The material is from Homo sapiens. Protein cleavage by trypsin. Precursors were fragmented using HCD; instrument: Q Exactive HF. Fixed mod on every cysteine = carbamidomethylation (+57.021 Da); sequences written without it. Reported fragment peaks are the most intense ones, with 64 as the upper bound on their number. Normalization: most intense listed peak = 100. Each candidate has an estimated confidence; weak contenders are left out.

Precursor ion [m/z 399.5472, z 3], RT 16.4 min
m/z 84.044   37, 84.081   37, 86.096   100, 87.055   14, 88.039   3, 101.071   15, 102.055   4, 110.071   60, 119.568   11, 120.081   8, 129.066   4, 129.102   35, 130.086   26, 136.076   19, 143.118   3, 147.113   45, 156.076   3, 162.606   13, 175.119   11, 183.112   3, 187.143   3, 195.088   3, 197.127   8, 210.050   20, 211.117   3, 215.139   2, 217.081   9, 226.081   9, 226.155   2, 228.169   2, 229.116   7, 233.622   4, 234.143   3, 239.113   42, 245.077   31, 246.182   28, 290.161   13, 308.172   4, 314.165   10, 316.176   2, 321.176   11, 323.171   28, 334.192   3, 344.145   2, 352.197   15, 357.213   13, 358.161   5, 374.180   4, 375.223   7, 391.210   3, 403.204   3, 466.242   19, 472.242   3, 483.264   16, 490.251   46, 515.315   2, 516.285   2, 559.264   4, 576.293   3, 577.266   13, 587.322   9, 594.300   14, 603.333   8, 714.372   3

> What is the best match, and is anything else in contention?
  HTLNQIDEVK, probability 0.99

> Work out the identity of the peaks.
  86.096 immonium L/I
  110.071 immonium H
  490.251 y4
  147.113 y1
  239.113 b2
  84.044 immonium E-H2O
  84.081 immonium K-NH3
  129.102 y1-H2O
  245.077 DE internal
  246.182 y2
  130.086 y1-NH3
  466.242 b4
  352.197 b3
  101.071 immonium Q
  87.055 immonium N
  594.300 b5
  577.266 b5-NH3
  357.213 y3-H2O
  217.081 DE-CO internal
  197.127 TL-H2O internal
  603.333 y5
  375.223 y3
  229.116 ID internal
  358.161 IDE internal
  233.622 b4(2+)
  102.055 immonium E
  472.242 y4-H2O
  714.372 y6-NH3
  187.143 TL-CO internal
  211.117 a2
  576.293 b5-H2O
  334.192 b3-H2O
  88.039 immonium D
  215.139 TL internal
  344.145 DEV internal
  228.169 y2-H2O

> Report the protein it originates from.
Alpha-2-HS-glycoprotein (AHSG, P02765), residues 58 to 67.

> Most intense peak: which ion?
Ion: immonium L/I. m/z: 86.096. Corresponds to the immonium ion of leucine or isoleucine.

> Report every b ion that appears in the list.
b2, b3, b4 and b5.

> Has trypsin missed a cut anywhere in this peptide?
The peptide contains none.